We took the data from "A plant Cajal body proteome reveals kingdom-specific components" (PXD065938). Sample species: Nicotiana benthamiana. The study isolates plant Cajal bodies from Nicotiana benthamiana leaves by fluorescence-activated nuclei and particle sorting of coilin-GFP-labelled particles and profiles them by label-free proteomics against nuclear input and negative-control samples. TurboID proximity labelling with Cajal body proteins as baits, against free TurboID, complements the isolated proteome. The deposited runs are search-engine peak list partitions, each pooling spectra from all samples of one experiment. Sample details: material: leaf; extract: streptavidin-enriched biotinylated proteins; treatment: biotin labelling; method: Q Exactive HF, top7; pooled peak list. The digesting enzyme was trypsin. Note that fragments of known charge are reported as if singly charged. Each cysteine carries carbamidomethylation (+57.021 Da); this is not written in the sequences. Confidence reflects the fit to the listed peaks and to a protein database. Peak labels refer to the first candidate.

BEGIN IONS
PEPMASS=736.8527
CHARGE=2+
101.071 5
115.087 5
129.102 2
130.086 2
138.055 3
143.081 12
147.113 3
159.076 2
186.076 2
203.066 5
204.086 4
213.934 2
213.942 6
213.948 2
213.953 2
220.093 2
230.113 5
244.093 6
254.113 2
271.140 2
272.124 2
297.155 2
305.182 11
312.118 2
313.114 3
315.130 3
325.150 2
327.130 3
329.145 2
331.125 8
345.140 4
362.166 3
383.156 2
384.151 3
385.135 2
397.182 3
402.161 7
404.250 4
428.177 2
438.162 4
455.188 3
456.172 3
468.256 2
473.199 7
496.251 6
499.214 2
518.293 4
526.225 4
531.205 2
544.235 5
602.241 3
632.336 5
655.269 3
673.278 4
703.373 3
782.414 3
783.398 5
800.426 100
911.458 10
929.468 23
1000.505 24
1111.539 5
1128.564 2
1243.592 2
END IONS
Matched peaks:
y1 +K	147.113
y3 +GT	305.182
y4 +V	404.250
y5 +N	518.293
y6 +N	632.336
y7 +A	703.373
y8 +P	800.426
y9 +E	929.468
y10 +A	1000.505
y11 +Q	1128.564
y12 +D	1243.592
b2 +AA	143.081
b3 +S	230.113
b4 +D	345.140
b5 +Q	473.199
b6 +A	544.235
b7 +E	673.278
y1-H2O	129.102
y1-NH3	130.086
y8-H2O	782.414
y8-NH3	783.398
y9-H2O	911.458
y11-NH3	1111.539
b4-H2O	327.130
b5-H2O	455.188
b5-NH3	456.172
b6-H2O	526.225
b7-H2O	655.269
a2	115.087
int AS	159.076
int SD	203.066
int DQ	244.093
int NVG	271.140
int SDQ-H2O	313.114
int DQA	315.130
int QAE	329.145
int SDQ	331.125
int PANN	397.182
int ASDQ	402.161
int PANNV	496.251
immonium Q	101.071
Top hit: AASDQAEPANNVGTK (prob. 99%)
Mods: none; Formula: C59H97N19O25; Calculated mass: 1471.6903 Da; Error: +0.4 ppm; Intensity explained: 85%; Backbone bonds with an ion: 12 of 14; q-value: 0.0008; Observed mass: 1471.691 Da; Order taken from the database: G13-T14